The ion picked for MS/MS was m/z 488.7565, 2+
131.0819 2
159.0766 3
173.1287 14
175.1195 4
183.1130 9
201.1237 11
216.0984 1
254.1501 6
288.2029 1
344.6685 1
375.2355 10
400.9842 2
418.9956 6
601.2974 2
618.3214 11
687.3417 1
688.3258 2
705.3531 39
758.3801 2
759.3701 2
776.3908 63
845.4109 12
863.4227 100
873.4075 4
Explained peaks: 175.1195 (y1 +R) | 288.2029 (y2 +L) | 375.2355 (y3 +S) | 618.3214 (y5 +QD) | 705.3531 (y6 +S) | 776.3908 (y7 +A) | 863.4227 (y8 +S) | 201.1237 (b2 +IS) | 601.2974 (y5-NH3) | 687.3417 (y6-H2O) | 688.3258 (y6-NH3) | 344.6685 (y6-NH3^2) | 758.3801 (y7-H2O) | 759.3701 (y7-NH3) | 845.4109 (y8-H2O) | 183.1130 (b2-H2O) | 254.1501 (b3-H2O) | 173.1287 (a2) | 131.0819 (SA-CO internal) | 159.0766 (SA internal) | 216.0984 (SQ internal)
Peptide candidates:
* ISASQDSLR: confident
Formula: C39H69N13O16
Matched intensity: 96%
Cleavages seen: 7 of 8
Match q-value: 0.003
Protein: phosphogluconate dehydrogenase (NADP(+)-dependent, decarboxylating) (L7QVN5)
Protein positions: 202-210
Order taken from the database: Q5-D6

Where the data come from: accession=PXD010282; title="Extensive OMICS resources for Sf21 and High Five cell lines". Species in the dataset: Spodoptera frugiperda and Trichoplusia ni. Experimental condition: strain: High Five; material: cells; extract: tryptic peptides, high pH reversed-phase prefractionated; method: MaxQuant Andromeda peak list, HCD FTMS. Digest: trypsin. Fragment m/z values are singly charged equivalents where a charge could be assigned, and as recorded otherwise.